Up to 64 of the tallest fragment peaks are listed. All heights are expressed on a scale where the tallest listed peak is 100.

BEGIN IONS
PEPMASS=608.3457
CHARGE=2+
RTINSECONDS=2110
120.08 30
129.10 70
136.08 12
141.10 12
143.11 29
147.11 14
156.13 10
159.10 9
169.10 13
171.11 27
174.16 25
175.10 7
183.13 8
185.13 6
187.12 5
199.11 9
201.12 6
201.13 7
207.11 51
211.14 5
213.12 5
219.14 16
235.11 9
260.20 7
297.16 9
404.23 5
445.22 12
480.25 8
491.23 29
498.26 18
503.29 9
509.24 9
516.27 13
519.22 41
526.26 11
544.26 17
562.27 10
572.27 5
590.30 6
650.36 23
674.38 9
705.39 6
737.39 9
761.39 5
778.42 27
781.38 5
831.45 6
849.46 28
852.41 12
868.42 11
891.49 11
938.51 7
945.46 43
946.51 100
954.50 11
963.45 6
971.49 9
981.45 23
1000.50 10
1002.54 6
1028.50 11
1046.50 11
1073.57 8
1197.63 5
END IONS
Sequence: GIVPAQFVQTR
Est. probability: 0.99
Modifications: none
Labelled peaks: 404.23 y_3 | 503.29 y_4 | 650.36 y_5 | 778.42 y_6 | 849.46 y_7 | 946.51 y_8 | 171.11 b_2 | 761.39 y_6-NH3 | 831.45 y_7-H2O | 297.16 internal-PAQ | 120.08 Imm-F

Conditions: Peptides were produced with trypsin as the protease.